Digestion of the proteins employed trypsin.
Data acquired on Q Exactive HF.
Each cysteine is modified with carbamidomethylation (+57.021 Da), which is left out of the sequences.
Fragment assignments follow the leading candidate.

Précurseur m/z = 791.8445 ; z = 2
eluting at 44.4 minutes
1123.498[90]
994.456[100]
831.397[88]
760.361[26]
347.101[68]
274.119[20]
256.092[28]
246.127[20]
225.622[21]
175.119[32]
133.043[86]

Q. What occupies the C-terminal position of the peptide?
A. Arginine (R).

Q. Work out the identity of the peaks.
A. {"y1": 175.119, "y6": 760.361, "y7": 831.397, "y8": 994.456, "y9": 1123.498, "b3": 347.101, "CL-CO internal": 246.127, "CL internal": 274.119, "imm. C(cam)": 133.043}

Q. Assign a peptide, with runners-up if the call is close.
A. GECLEYALNNDER
Assignment confidence: 0.99